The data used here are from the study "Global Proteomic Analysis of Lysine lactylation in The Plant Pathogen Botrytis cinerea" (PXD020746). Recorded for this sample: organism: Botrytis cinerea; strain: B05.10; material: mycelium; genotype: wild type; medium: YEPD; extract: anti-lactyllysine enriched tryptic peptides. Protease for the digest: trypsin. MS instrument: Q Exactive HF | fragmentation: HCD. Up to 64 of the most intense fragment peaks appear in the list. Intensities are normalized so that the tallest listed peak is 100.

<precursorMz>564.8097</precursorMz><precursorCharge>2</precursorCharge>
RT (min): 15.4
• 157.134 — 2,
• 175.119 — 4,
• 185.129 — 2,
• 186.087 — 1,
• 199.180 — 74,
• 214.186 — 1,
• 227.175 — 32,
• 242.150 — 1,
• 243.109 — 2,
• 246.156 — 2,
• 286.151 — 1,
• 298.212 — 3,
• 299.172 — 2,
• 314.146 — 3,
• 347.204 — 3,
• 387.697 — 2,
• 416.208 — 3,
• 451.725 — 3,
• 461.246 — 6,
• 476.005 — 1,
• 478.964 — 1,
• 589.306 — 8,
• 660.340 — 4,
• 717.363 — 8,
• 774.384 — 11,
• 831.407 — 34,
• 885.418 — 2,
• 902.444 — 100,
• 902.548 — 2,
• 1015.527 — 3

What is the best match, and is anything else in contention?
LIAGGGAQNTAR
Assignment confidence: high

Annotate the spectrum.
y1 at 175.119, y2 at 246.156, y3 at 347.204, y4 at 461.246, y5 at 589.306, y6 at 660.340, y7 at 717.363, y8 at 774.384, y8 2+ at 387.697, y9 at 831.407, y9 2+ at 416.208, y10 at 902.444, y10 2+ at 451.725, y11 at 1015.527, b2 at 227.175, b3 at 298.212, y10-NH3 at 885.418, a2 at 199.180, int IA-CO at 157.134, int IA at 185.129, int AGG at 186.087, int IAG at 242.150, int QN at 243.109, int IAGG at 299.172, int AQN at 314.146

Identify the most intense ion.
What appears at m/z 902.444 is y10, namely the last 10 residues (AGGGAQNTAR), charge 1+.